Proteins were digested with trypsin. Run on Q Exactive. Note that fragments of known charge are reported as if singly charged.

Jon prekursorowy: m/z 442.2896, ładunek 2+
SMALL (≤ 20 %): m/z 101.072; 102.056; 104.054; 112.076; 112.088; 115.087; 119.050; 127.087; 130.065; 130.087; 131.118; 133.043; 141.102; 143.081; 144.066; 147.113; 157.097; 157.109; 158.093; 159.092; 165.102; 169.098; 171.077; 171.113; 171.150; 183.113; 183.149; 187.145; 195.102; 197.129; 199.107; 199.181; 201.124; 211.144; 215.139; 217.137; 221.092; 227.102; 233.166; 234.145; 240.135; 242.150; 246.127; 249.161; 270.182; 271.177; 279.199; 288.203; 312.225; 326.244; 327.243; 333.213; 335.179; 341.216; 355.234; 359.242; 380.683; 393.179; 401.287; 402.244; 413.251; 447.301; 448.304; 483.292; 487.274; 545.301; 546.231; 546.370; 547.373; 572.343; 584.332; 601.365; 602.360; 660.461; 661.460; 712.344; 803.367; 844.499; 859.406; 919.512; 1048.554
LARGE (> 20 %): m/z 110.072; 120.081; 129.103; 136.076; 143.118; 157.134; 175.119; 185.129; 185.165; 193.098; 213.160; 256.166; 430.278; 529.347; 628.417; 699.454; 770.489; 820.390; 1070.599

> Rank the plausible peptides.
  IAAVVAALR (confidence 0.99)

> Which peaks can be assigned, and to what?
699.454 -> y7 | 529.347 -> y5 | 185.129 -> b2 | 770.489 -> y8 | 175.119 -> y1 | 157.134 -> a2 | 628.417 -> y6 | 256.166 -> b3 | 430.278 -> y4 | 143.118 -> int(AV-28) | 288.203 -> y2 | 171.113 -> int(AV) | 242.150 -> int(AAV) | 359.242 -> y3 | 341.216 -> int(AAVV) | 271.177 -> y2-17 | 158.093 -> y1-17 | 115.087 -> int(AA-28) | 270.182 -> int(AVV) | 112.088 -> imm R-17 | 143.081 -> int(AA) | 355.234 -> b4 | 157.109 -> y1-18 | 413.251 -> y4-17

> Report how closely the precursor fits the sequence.
Taking 442.2898 as the calculated m/z, the error equals -0.5 ppm.

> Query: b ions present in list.
b2, b3 and b4.

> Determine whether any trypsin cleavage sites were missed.
Missed cleavages: none.

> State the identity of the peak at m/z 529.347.
The peak at m/z 529.347 belongs to y5, i.e. the last 5 residues (VAALR), charge 1+.